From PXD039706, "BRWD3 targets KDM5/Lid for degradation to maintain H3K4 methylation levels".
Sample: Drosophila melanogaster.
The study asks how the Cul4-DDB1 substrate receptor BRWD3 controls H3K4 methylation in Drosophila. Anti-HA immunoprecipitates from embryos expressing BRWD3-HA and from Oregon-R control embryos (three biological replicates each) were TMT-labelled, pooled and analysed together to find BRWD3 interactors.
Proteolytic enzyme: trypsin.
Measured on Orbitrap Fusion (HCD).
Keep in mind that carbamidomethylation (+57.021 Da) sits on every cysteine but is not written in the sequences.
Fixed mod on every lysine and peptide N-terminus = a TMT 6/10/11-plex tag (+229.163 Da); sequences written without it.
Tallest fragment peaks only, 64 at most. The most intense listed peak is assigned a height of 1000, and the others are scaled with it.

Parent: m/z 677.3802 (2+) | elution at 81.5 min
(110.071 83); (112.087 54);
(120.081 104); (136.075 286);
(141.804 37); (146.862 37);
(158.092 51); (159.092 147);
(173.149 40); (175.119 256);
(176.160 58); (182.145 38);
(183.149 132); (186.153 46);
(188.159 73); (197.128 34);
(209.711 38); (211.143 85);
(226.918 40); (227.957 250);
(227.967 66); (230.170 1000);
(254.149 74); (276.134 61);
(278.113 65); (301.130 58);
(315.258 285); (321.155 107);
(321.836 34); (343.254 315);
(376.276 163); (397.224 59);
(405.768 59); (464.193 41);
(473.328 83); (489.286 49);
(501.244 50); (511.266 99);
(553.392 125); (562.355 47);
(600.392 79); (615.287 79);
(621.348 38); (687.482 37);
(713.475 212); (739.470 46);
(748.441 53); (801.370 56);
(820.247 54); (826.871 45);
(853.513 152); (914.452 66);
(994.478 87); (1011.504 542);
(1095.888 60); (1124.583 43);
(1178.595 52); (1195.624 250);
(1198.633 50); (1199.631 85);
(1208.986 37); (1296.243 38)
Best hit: LPLWNYYR [firm, 99%]
Modified residues: only the fixed ones; Calculated monoisotopic mass: 1352.7444 Da; Matched intensity: 57%; Cleavages seen: 6 of 7; From protein: Cytosol aminopeptidase (S-Lap4, Q95R35)
Annotated peaks: 112.09: Imm-R-NH3, 136.08: Imm-Y, 158.09: y1-NH3+, 159.09: Imm-W, 175.12: y1+, 230.17: tag ion, 315.26: a1+, 321.16: y2-NH3+, 343.25: b1+, 397.22: internal PLW, 464.19: internal WNY, 501.24: y3+, 511.27: internal PLWN, 553.39: b3+, 615.29: y4+, 739.47: b4+, 801.37: y5+, 853.51: b5+, 914.45: y6+, 994.48: y7-NH3+, 1011.50: y7+